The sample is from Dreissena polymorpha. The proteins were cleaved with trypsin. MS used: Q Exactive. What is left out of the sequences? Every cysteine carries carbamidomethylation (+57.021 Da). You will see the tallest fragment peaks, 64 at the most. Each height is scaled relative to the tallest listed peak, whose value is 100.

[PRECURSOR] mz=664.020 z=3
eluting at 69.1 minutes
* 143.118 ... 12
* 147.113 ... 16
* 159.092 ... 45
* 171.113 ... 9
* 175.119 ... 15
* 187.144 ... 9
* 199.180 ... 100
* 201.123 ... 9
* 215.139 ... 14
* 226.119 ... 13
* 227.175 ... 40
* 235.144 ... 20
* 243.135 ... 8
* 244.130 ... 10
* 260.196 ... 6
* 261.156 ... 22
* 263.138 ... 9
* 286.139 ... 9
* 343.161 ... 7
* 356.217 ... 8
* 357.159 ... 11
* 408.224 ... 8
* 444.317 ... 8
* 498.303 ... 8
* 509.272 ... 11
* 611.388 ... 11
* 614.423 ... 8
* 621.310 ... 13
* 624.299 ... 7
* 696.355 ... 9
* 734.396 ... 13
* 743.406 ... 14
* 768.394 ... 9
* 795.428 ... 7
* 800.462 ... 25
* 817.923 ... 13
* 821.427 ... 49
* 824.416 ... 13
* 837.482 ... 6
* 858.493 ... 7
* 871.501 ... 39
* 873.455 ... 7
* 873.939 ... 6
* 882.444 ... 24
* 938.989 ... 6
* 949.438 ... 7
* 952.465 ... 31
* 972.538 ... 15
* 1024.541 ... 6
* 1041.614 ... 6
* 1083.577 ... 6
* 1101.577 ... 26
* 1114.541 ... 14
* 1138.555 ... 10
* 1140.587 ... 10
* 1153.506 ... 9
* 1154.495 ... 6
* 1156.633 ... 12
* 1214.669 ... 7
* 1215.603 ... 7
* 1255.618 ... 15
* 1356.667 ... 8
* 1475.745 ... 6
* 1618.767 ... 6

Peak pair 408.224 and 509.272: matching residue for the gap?
The difference is 101.048, which corresponds to threonine (T), residue mass 101.048.

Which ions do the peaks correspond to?
147.113 y1
261.156 y2
408.224 y3
509.272 y4
624.299 y5
1153.506 y10
768.394 y13(2+)
817.923 y14(2+)
882.444 y15(2+)
938.989 y16(2+)
227.175 b2
356.217 b3
244.130 y2-NH3
873.939 y15-NH3(2+)
199.180 a2
498.303 internal-EVIR

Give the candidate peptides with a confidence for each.
LLEVIRIPETSDDTFNK
P(correct): 99%

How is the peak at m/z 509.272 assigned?
It is y4 at m/z 509.272: the last 4 residues (TFNK), charge 1+.

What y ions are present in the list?
y1, y2, y3, y4, y5, y10, y13, y14, y15 and y16.